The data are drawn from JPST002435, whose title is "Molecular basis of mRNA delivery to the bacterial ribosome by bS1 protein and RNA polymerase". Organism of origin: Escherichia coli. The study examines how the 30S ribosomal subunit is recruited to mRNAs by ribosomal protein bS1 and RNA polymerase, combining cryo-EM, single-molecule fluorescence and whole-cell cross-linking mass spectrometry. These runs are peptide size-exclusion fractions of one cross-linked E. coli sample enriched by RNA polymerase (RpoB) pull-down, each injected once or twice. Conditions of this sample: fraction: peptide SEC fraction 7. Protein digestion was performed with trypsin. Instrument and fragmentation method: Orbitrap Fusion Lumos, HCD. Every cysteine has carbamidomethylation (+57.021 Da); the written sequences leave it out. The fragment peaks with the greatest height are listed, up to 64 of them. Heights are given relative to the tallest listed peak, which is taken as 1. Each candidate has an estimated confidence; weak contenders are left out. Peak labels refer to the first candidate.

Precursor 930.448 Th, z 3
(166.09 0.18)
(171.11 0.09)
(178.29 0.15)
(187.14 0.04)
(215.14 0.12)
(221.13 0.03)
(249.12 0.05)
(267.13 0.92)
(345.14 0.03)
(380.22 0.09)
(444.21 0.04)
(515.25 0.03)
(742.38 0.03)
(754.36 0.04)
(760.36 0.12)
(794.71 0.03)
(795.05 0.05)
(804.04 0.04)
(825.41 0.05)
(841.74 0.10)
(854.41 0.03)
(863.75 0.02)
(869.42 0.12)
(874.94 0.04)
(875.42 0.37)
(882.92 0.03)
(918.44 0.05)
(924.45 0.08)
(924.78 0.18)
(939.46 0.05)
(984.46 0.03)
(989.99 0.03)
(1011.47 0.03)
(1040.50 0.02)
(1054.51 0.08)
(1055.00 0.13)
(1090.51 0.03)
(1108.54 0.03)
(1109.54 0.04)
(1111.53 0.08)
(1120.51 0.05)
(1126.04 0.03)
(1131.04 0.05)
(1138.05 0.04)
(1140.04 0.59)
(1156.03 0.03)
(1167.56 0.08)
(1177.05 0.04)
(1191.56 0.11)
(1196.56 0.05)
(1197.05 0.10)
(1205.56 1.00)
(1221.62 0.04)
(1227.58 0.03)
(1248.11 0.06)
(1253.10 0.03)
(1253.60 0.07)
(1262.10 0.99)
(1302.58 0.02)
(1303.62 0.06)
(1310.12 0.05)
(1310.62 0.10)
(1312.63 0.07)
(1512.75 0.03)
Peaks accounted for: 166.09 (y1), 267.13 (y2), 380.22 (y3), 1109.54 (y20²⁺), 1138.05 (y21²⁺), 1310.12 (y25²⁺), 171.11 (b2), 444.21 (b5), 515.25 (b6), 742.38 (b9), 1108.54 (b12), 1221.62 (b13), 1512.75 (b16), 825.41 (b17²⁺), 874.94 (b18²⁺), 939.46 (b19²⁺), 989.99 (b20²⁺), 1054.51 (b21²⁺), 1111.53 (b22²⁺), 1140.04 (b23²⁺), 1205.56 (b24²⁺), 1262.10 (b25²⁺), 1312.63 (b26²⁺), 249.12 (y2-H2O), 1131.04 (b23-H2O²⁺), 1196.56 (b24-H2O²⁺), 1197.05 (b24-NH3²⁺), 1253.10 (b25-H2O²⁺), 1253.60 (b25-NH3²⁺), 1303.62 (b26-H2O²⁺), 924.45 (precursor-H2O³⁺), 924.78 (precursor-NH3³⁺), 187.14 (internal IT-CO), 215.14 (internal IT), 345.14 (internal TEN), 1310.62 (y25²⁺ 13C)
Possible peptides:
1) VASGEAGGITQHIGAYHVETENGMITF (99%)
PTMs: none | Calculated monoisotopic mass: 2788.3126 Da | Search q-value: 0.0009 | Precursor neutral mass: 2788.322 Da | Peptide ends: one end was not made by the enzyme | Order not shown by the fragments: V1-A2, S3-E5, G8-I9, T10-H12, G14-Y16